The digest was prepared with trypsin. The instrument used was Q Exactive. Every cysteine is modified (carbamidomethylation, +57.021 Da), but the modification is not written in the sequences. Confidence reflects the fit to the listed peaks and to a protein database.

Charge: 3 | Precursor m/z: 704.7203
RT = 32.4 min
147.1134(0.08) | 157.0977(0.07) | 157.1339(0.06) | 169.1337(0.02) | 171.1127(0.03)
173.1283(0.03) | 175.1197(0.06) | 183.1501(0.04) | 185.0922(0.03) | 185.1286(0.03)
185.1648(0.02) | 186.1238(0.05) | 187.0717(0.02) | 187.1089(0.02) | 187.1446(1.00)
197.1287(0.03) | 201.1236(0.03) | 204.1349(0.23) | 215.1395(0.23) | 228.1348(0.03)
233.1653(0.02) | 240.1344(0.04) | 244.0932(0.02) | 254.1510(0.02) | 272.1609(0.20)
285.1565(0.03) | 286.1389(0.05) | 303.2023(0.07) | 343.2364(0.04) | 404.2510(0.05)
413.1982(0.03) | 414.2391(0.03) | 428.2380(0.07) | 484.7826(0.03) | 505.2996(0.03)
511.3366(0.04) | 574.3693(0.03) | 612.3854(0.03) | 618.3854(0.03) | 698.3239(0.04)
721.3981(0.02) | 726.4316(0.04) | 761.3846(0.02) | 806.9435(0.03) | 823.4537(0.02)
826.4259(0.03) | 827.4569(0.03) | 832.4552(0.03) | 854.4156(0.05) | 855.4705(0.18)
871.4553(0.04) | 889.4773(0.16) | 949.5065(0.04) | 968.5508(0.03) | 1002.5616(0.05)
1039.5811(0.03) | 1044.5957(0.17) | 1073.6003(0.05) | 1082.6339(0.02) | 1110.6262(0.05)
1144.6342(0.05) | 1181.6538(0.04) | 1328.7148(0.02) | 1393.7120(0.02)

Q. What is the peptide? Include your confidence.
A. TLGVEGVQFHPESILTTVGK (prob. 0.99)

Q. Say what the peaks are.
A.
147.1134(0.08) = y1 | 157.0977(0.07) = int(GV) | 157.1339(0.06) = ? | 169.1337(0.02) = ? | 171.1127(0.03) = int(LG)
173.1283(0.03) = int(SI-CO) | 175.1197(0.06) = ? | 183.1501(0.04) = ? | 185.0922(0.03) = ? | 185.1286(0.03) = ?
185.1648(0.02) = ? | 186.1238(0.05) = y2-H2O | 187.0717(0.02) = int(EG) | 187.1089(0.02) = y2-NH3 | 187.1446(1.00) = a2
197.1287(0.03) = b2-H2O | 201.1236(0.03) = int(SI) | 204.1349(0.23) = y2 | 215.1395(0.23) = b2 | 228.1348(0.03) = int(VQ)
233.1653(0.02) = ? | 240.1344(0.04) = ? | 244.0932(0.02) = ? | 254.1510(0.02) = b3-H2O | 272.1609(0.20) = b3
285.1565(0.03) = int(GVQ) | 286.1389(0.05) = int(GVE) | 303.2023(0.07) = y3 | 343.2364(0.04) = ? | 404.2510(0.05) = y4
413.1982(0.03) = ? | 414.2391(0.03) = ? | 428.2380(0.07) = ? | 484.7826(0.03) = ? | 505.2996(0.03) = y5
511.3366(0.04) = ? | 574.3693(0.03) = ? | 612.3854(0.03) = ? | 618.3854(0.03) = y6 | 698.3239(0.04) = ?
721.3981(0.02) = ? | 726.4316(0.04) = ? | 761.3846(0.02) = ? | 806.9435(0.03) = y15²⁺ | 823.4537(0.02) = ?
826.4259(0.03) = ? | 827.4569(0.03) = ? | 832.4552(0.03) = ? | 854.4156(0.05) = ? | 855.4705(0.18) = ?
871.4553(0.04) = y16²⁺ | 889.4773(0.16) = ? | 949.5065(0.04) = y18²⁺ | 968.5508(0.03) = ? | 1002.5616(0.05) = ?
1039.5811(0.03) = ? | 1044.5957(0.17) = y10 | 1073.6003(0.05) = ? | 1082.6339(0.02) = ? | 1110.6262(0.05) = ?
1144.6342(0.05) = ? | 1181.6538(0.04) = y11 | 1328.7148(0.02) = y12 | 1393.7120(0.02) = ?

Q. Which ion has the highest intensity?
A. Peak at m/z 187.1446, assigned a2: the first 2 residues (TL), charge 1+, minus CO.

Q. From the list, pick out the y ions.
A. y1, y2, y3, y4, y5, y6, y10, y11, y12, y15, y16 and y18.

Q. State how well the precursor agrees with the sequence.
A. The calculated m/z comes out at 704.7160, for an error of +6.1 ppm.